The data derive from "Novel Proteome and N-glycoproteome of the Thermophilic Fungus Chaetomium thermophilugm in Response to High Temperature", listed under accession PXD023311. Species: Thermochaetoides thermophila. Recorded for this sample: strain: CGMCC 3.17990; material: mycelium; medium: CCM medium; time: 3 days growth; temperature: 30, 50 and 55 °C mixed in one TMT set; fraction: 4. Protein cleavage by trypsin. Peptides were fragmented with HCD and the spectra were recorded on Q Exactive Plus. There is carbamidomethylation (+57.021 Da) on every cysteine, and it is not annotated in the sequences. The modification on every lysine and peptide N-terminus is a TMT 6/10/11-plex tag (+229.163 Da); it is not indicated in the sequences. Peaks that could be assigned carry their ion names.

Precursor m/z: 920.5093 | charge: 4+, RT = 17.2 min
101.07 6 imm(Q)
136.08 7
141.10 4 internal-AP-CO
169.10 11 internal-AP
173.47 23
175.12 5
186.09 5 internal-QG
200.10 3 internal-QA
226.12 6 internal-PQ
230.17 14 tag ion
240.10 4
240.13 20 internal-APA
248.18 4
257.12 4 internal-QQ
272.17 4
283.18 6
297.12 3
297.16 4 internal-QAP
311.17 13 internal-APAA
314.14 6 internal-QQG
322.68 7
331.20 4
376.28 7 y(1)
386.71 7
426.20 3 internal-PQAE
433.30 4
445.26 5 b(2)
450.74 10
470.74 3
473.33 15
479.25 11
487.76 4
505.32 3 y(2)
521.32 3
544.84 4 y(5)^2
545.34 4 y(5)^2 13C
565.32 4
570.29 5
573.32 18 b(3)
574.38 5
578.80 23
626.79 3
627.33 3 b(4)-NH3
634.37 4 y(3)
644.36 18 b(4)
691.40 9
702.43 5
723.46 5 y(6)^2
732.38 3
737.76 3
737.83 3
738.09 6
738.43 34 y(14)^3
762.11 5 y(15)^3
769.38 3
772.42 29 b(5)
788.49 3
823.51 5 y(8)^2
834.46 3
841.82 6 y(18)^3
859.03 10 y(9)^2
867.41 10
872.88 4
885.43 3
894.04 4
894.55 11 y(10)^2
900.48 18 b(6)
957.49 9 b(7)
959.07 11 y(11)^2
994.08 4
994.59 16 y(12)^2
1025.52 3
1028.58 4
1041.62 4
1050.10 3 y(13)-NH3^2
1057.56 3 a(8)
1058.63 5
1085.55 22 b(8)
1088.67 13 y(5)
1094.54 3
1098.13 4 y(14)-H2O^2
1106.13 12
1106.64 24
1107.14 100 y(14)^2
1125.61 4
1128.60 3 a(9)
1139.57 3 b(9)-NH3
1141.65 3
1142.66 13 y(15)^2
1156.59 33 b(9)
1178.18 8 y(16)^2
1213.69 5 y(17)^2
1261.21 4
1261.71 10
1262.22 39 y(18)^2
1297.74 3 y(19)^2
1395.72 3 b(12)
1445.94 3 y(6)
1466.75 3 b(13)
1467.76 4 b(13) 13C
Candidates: {"SQQAQQGQAPAAAPQAEAAAEKPKEEK": "99%"}
Formula: C147[13C]16H268N40[15N]4O51
Calculated mass: 3678.0148 Da
Share of listed intensity explained: 66%
Backbone bonds with an ion: 22 of 26
Protein's organism: Chaetomium thermophilum
Precursor neutral mass: 3678.008 Da
Stretches of unproven order: S1-Q2, P14-Q15, A20-E21, P23-K24